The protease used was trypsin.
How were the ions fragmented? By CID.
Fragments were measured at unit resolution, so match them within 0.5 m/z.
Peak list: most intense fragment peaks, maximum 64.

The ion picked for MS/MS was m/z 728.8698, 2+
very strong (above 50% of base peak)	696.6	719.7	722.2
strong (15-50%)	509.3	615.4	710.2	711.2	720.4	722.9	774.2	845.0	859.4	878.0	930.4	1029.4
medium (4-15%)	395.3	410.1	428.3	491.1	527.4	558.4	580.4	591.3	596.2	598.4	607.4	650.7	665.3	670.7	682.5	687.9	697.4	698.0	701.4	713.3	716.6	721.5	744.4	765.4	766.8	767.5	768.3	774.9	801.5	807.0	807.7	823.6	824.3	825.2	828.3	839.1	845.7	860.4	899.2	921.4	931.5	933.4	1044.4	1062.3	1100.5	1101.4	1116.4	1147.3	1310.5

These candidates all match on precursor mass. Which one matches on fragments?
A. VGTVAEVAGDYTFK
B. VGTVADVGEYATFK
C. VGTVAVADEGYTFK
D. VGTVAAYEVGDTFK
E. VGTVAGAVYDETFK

Option C: VGTVAVADEGYTFK. How many b and y ions does each candidate match? 10 for A, 8 for B, 16 for C, 7 for D and 8 for E.

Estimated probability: 0.99
Marked peaks: 395.3 is y3 | 428.3 is b5 | 509.3 is b6-H2O | 527.4 is b6 | 558.4 is y4 | 580.4 is b7-H2O | 615.4 is y5 | 713.3 is b8 | 719.7 is parent-H2O^2 | 744.4 is y6 | 824.3 is b9-H2O | 825.2 is b9-H2O+i | 859.4 is y7 | 860.4 is y7+i | 899.2 is b10 | 930.4 is y8 | 931.5 is y8+i | 1029.4 is y9 | 1044.4 is b11-H2O | 1062.3 is b11 | 1100.5 is y10 | 1101.4 is y10+i | 1310.5 is b13